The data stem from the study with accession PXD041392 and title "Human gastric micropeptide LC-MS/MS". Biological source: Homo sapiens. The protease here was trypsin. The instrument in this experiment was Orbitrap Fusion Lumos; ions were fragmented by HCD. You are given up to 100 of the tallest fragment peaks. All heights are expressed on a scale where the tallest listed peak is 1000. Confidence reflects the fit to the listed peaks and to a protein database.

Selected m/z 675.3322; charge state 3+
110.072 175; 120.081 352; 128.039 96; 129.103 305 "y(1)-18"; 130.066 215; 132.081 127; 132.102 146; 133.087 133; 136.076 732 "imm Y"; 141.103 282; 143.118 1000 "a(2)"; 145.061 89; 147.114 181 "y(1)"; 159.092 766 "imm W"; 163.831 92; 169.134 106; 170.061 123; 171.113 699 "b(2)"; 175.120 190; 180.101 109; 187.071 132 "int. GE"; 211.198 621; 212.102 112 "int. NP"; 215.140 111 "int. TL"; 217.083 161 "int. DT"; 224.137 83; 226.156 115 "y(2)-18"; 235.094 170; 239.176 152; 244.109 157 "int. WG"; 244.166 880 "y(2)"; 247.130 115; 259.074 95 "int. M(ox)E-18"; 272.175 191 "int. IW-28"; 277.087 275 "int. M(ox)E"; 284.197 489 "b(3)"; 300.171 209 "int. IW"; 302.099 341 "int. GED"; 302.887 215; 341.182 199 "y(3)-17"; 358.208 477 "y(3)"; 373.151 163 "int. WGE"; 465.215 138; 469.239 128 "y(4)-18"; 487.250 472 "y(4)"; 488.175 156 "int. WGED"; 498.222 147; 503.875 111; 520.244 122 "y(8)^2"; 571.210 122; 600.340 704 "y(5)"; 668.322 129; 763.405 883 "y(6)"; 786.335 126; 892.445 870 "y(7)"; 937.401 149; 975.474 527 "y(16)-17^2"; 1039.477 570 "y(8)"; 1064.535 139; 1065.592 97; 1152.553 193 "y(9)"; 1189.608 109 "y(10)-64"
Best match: GIIWGEDTLM(ox)EYLENPK
ID confidence: firm, 99%
Formula: C91H138N20O30S
Calculated mass: 2022.9608 Da
Mass error: +6.9 ppm
Matched intensity: 73%
Backbone bonds with an ion: 11 of 16
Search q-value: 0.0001
From protein: Cytochrome c (CYCS, P99999)
Protein's organism: Homo sapiens
Observed mass: 2022.975 Da